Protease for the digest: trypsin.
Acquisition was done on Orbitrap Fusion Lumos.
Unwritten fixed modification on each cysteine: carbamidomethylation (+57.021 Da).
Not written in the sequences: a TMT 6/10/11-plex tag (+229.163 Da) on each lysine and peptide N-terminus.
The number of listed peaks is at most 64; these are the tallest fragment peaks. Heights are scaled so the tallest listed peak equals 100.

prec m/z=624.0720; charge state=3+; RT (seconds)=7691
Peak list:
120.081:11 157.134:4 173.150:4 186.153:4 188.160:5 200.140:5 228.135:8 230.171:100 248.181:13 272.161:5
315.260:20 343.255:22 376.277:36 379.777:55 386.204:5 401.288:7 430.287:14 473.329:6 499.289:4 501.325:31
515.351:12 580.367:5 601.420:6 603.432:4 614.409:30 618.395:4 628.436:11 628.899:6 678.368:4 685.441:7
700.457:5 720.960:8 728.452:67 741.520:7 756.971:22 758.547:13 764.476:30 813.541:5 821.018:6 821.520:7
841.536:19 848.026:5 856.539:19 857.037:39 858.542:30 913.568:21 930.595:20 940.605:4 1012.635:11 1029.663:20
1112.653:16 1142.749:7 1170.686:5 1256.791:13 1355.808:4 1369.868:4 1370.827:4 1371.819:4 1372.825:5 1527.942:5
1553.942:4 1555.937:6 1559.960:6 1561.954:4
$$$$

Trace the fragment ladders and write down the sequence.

The neutral mass is 1869.194 Da for the 3+ precursor at m/z 624.0720.

y-ion series, C-terminus onward, starting at 19.018 (water plus a proton):
y1 376.277: +357.259 = K(+229.16)
y? 758.547: +382.270 = a stretch that the mass alone does not identify
y? 930.595: +172.048 = a mass that would fit D + G
y? 1029.663: +99.068 = V
y? 1142.749: +113.086 = L/I
y? 1256.791: +114.042 = N
y? 1369.868: +113.077 = L/I
y? 1527.942: +158.074 = a mass that would fit A + S, or G + T
What is left from the last y ion to MH+: 342.26 = L/I with the terminal +229.16

b series, read from the N-terminus, starting from a proton (1.007):
b1 343.255: +342.248 = L/I with the terminal +229.16
b2 430.287: +87.032 = S
b3 501.325: +71.038 = A
b4 614.409: +113.084 = L/I
b5 728.452: +114.043 = N
b6 841.536: +113.084 = L/I
b7 940.605: +99.069 = V
b9 1112.653: +172.048 = a mass that would fit D + G

Reading, N- to C-terminus: LSALNLV[172.048][382.270]K (unresolved stretches are given as masses). Leu and Ile weigh the same, so both are written L.

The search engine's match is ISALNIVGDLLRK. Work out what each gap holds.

GD weighs 172.048, for the gap of 172.048.
LLR weighs 382.269, for the gap of 382.270.
The peptide's calculated mass is 1869.182 Da.

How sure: secure
Matched peaks: 200.140 (int LN-CO) | 228.135 (int LN) | 230.171 (whole tag) | 272.161 (int SAL) | 315.260 (a1) | 343.255 (b1) | 376.277 (y1) | 379.777 (y4++) | 386.204 (int SALN) | 430.287 (b2) | 473.329 (a3) | 501.325 (b3) | 515.351 (y2-NH3) | 614.409 (b4) | 618.395 (prec-NH3+++) | 628.436 (y3-NH3) | 628.899 (y9++) | 685.441 (y10++) | 700.457 (a5) | 720.960 (y11++) | 728.452 (b5) | 741.520 (y4-NH3) | 758.547 (y4) | 764.476 (y12++) | 813.541 (a6) | 841.536 (b6) | 913.568 (y6-NH3) | 930.595 (y6) | 940.605 (b7) | 1012.635 (y7-NH3) | 1029.663 (y7) | 1112.653 (b9) | 1142.749 (y8) | 1256.791 (y9) | 1369.868 (y10) | 1527.942 (y12)